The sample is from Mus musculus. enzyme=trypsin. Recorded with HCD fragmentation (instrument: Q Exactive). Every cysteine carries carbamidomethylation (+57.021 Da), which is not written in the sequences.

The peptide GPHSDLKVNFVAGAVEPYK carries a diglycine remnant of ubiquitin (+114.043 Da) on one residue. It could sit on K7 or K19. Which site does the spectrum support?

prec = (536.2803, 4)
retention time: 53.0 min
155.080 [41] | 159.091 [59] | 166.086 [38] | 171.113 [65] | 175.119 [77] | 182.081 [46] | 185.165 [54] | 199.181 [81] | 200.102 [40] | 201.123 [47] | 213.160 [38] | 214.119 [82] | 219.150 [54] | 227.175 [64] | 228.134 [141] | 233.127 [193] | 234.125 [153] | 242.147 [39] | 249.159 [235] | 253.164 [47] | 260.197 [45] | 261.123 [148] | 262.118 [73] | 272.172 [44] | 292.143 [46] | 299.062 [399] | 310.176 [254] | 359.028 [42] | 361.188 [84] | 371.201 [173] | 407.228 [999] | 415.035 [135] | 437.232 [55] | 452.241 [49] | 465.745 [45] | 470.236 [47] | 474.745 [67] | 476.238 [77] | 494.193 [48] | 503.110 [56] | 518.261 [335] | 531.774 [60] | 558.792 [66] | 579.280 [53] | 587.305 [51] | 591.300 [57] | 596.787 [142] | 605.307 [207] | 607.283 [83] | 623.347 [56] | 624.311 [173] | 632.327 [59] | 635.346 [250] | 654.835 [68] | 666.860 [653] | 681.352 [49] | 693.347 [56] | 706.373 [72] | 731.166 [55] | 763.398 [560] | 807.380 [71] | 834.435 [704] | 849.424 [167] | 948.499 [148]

The modification resides on K7; written in full, GPHSDLK(gg)VNFVAGAVEPYK. What is seen for y2 at 310.176, y3 at 407.228 and y7 at 763.398 fits K7 and does not fit K19.

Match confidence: 99%
What each peak is:
- 407.228: y3
- 834.435: y8
- 763.398: y7
- 518.261: y4-H2O
- 310.176: y2
- 635.346: y5
- 605.307: b10++
- 233.127: internal PY-CO
- 849.424: b7
- 234.125: internal NF-CO
- 948.499: b8
- 261.123: internal PY
- 596.787: b10-NH3++
- 228.134: internal VAG
- 361.188: internal VNF
- 607.283: b6
- 214.119: internal VN
- 262.118: internal NF
- 706.373: y6
- 654.835: b11++
- 474.745: b8++
- 171.113: internal VA
- 531.774: b9++
- 681.352: b12-H2O++
- 494.193: b5
- 292.143: b3
- 465.745: b8-H2O++
- 155.080: b2
- 200.102: internal AGA